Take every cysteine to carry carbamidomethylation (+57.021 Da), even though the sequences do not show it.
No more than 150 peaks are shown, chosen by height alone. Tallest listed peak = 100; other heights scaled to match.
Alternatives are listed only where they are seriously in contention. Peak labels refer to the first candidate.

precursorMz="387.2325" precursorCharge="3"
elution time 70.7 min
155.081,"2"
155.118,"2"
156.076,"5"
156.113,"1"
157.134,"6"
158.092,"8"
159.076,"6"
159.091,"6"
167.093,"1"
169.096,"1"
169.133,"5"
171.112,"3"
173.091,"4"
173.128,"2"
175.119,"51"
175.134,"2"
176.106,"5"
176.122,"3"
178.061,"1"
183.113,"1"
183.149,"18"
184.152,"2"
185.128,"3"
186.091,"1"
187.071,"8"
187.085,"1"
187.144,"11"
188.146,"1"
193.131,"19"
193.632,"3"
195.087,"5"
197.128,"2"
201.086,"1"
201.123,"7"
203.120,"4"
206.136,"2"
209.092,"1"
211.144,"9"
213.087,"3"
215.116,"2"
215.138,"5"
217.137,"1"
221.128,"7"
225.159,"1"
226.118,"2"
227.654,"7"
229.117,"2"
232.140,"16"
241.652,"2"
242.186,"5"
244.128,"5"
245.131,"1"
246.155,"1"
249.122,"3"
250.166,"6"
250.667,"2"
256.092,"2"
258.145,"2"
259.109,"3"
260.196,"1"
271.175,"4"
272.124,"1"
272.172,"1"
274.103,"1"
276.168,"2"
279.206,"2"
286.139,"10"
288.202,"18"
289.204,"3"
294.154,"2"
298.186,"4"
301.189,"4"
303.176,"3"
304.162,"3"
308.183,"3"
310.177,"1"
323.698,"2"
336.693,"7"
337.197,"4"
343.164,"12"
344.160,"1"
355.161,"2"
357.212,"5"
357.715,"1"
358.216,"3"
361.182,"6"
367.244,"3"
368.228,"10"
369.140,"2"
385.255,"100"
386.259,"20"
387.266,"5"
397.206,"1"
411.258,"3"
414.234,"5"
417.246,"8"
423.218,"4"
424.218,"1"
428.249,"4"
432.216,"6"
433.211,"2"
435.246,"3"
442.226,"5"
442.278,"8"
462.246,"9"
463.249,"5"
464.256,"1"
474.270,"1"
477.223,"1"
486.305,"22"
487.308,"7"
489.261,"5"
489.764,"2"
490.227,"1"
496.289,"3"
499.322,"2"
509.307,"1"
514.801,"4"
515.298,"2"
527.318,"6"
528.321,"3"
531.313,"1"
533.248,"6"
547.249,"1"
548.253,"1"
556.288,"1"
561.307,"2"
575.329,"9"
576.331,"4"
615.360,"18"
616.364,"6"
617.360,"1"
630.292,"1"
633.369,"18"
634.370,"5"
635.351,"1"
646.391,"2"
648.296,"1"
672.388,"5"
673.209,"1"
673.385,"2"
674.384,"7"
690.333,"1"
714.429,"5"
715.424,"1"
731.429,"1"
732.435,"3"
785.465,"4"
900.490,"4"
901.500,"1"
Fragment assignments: 158.092: y1-NH3; 159.076: DA-CO internal; 171.112: AV internal; 175.119: y1; 176.122: y1 isotope; 183.149: PI-CO internal; 184.152: PI-CO internal isotope; 187.071: DA internal; 193.131: y3^2; 193.632: y3^2 isotope; 211.144: PI internal; 221.128: FT-CO internal; 225.159: b2-NH3; 242.186: b2; 244.128: KD internal; 245.131: KD internal isotope; 249.122: FT internal; 271.175: y2-NH3; 286.139: DAV internal; 288.202: y2; 289.204: y2 isotope; 308.183: y5-H2O^2; 357.212: b3; 367.244: y3-H2O; 368.228: y3-NH3; 385.255: y3; 386.259: y3 isotope; 387.266: y3 2nd isotope; 414.234: KDAV internal; 428.249: b4; 486.305: y4; 487.308: y4 isotope; 499.322: a5; 509.307: b5-H2O; 514.801: y9-H2O^2; 515.298: y9-H2O^2 isotope; 527.318: b5; 528.321: b5 isotope; 615.360: y5-H2O; 616.364: y5-H2O isotope; 633.369: y5; 634.370: y5 isotope; 646.391: a6; 674.384: b6; 714.429: y6-H2O; 732.435: y6; 785.465: y7-H2O; 900.490: y8-H2O; 901.500: y8-H2O isotope
Putative IDs:
- LKDAVFTPIR, 99%
Modifications: none; Chemical formula: C54H90N14O14; Cleavages seen: 8 of 9; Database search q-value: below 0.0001; Protein: Ribonuclease T2 family protein (SPO3567, Q5LMJ6); Protein positions: 200-209; Organism: Ruegeria pomeroyi; Order taken from the database: L1-K2

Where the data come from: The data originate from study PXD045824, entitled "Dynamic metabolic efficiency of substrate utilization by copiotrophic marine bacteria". Organisms in this study: Alteromonas macleodii and Ruegeria pomeroyi DSS-3. Experimental condition: strain: DSS-3; material: cells; medium: acetate. Digestion enzyme: trypsin. Spectrometer: Orbitrap Fusion.